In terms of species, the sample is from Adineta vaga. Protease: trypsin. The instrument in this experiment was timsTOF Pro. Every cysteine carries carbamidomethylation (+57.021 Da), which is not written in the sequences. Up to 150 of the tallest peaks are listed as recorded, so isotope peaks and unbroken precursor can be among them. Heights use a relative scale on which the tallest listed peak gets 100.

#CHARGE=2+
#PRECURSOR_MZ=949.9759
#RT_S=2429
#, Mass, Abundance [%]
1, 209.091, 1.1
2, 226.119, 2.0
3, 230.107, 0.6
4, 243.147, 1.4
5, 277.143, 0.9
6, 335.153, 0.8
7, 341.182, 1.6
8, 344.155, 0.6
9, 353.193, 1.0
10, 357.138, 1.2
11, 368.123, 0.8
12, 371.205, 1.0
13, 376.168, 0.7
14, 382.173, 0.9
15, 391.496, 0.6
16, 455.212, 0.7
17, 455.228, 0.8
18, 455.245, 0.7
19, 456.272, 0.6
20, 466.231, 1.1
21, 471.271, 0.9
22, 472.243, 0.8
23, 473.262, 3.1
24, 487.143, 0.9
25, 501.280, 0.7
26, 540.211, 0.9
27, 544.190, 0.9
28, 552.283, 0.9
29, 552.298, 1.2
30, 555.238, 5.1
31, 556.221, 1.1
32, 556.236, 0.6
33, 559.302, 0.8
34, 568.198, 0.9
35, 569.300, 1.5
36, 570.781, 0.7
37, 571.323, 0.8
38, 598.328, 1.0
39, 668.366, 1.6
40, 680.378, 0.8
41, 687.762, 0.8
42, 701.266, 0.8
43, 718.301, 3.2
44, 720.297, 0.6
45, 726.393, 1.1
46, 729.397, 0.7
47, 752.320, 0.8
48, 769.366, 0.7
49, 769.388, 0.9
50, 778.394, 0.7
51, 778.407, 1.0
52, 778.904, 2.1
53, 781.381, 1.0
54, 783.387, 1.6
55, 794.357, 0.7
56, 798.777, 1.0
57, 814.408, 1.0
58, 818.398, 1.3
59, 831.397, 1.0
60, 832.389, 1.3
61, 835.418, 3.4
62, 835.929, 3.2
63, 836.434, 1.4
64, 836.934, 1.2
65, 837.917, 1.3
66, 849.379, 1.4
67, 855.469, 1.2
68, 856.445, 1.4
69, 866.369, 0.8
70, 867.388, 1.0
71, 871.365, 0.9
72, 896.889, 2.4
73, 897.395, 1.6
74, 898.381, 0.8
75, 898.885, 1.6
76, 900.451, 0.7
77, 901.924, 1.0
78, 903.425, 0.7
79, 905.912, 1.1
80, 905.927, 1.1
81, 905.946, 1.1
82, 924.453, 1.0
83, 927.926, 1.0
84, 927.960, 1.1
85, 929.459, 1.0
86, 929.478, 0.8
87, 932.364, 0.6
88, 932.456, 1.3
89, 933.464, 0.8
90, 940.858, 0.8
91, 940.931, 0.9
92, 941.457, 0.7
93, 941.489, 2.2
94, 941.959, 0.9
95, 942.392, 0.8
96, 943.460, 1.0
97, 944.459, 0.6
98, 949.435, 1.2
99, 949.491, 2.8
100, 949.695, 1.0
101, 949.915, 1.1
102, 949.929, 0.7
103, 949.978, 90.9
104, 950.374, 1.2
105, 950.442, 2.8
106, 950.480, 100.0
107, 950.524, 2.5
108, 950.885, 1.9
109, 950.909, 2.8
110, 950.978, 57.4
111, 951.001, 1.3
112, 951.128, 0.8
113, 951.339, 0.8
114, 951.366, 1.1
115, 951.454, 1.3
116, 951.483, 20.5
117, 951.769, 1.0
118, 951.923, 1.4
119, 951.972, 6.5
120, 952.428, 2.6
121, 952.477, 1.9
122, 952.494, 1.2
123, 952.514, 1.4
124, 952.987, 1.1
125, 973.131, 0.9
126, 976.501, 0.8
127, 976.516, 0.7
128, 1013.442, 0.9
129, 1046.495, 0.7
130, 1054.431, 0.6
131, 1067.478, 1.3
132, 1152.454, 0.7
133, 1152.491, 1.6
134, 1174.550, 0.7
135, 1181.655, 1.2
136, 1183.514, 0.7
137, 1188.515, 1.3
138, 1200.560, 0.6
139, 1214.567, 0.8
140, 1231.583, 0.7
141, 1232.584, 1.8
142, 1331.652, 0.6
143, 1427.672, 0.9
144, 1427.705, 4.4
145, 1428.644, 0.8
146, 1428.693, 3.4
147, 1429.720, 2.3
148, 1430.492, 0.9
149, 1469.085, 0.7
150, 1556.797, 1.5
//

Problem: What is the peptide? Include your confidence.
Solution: TQNKPVGETILYYGCR
Chance of being right: 99%

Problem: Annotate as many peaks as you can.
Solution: 950.480 precursor++ isotope; 949.978 precursor++; 555.238 y4+; 1427.705 y12+; 835.418 y14++; 718.301 y5+; 668.366 b6+; 569.300 b5+; 1181.655 b11+; 778.407 y13++; 371.205 internal-QNK; 831.397 y6+; 552.283 b5-NH3+; 941.959 precursor-NH3++ isotope; 769.388 y13-H2O++; 544.190 internal-YYGC; 701.266 y5-NH3+; 455.228 b4-NH3+; 472.243 b4+; 1214.567 y10-NH3+; 335.153 y2+; 941.457 precursor-NH3++; 1174.550 y9+; 1231.583 y10+; 344.155 b3+; 556.236 y4+ isotope

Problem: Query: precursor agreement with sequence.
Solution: Error in ppm: +0.8 (calculated m/z 949.9751).